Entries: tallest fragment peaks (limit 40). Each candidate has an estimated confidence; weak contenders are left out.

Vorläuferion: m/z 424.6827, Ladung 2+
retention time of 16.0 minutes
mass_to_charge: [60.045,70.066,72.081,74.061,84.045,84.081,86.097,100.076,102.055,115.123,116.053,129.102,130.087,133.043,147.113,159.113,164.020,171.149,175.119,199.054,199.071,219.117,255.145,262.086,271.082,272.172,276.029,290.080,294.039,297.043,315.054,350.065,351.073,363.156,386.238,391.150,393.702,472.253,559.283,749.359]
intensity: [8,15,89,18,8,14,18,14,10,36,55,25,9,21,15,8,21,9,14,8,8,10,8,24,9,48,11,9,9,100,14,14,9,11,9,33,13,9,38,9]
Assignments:
- 60.045: Imm-S
- 70.066: Imm-P
- 84.045: Imm-E-H2O
- 102.055: Imm-E
- 133.043: a1
- 175.119: y1
- 255.145: y2-NH3
- 262.086: a2
- 272.172: y2
- 290.080: b2
- 472.253: y4
- 559.283: y5
Plausible peptides: {"C[+57.0215]ESAEPR": "98%"}
Molecular formula: C32H53N11O14S
Precursor mass error: +1.7 ppm
Share of listed intensity explained: 26%
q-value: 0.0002
Protein match: Pre-mRNA-processing factor 6 (PRPF6, O94906)
Position in protein: 901-907
Protein's organism: Homo sapiens
Observed mass: 847.351 Da

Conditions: Species of origin: Homo sapiens. Protein cleavage by trypsin. Setup: Q Exactive HF, HCD.